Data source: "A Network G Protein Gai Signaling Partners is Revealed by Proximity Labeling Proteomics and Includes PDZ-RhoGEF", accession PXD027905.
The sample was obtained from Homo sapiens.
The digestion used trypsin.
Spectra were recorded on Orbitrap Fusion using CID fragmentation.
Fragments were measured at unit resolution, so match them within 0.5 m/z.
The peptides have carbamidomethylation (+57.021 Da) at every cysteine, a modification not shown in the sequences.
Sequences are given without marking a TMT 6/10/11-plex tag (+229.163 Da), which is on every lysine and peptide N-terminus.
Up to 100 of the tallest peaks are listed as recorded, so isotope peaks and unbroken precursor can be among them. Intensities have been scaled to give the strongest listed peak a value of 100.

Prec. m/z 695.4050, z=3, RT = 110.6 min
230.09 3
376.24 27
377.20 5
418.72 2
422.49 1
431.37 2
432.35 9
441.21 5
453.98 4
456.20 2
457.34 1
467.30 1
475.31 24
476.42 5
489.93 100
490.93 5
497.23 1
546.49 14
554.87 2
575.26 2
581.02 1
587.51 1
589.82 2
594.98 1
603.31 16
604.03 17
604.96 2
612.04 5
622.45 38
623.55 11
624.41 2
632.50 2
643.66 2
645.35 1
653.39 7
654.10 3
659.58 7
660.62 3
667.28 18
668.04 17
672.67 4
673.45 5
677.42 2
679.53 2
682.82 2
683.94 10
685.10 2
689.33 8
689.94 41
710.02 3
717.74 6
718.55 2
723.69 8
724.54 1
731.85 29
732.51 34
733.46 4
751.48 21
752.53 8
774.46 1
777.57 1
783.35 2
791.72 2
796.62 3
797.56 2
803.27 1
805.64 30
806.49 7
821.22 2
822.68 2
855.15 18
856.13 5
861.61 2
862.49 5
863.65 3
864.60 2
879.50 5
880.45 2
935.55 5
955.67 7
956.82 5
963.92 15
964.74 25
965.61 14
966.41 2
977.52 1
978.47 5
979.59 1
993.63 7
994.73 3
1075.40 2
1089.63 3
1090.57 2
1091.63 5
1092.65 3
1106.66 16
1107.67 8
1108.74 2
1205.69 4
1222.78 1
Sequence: KFEDINQEFVK
Confidence: 99%
Mods: only the fixed ones | Chemical formula: C88[13C]12H157N18[15N]3O26 | Precursor error: +0.5 ppm | Share of listed intensity explained: 53% | Backbone bonds with an ion: 8 of 10 | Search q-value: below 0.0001 | Source protein: Uveal autoantigen with coiled-coil domains and ankyrin repeats (UACA, Q9BZF9) | Taxon: Homo sapiens | Precursor neutral mass: 2083.193 Da | Residues the ladder does not order: K1-E3
Fragment annotation:
489.93  b4^2+
622.45  y3
805.64  b9^2+
731.85  b8^2+
376.24  y1
475.31  y2
751.48  y4
855.15  b10^2+
1106.66  y7
603.31  b6^2+
546.49  b5^2+
623.55  y3 isotope
432.35  b3^2+
1107.67  y7 isotope
752.53  y4 isotope
993.63  y6
1091.63  b5
862.49  y5-NH3
879.50  y5
377.20  y1 isotope
476.42  y2 isotope
1205.69  b6
994.73  y6 isotope
1092.65  b5 isotope
1089.63  y7-NH3
880.45  y5 isotope
1090.57  y7-NH3 isotope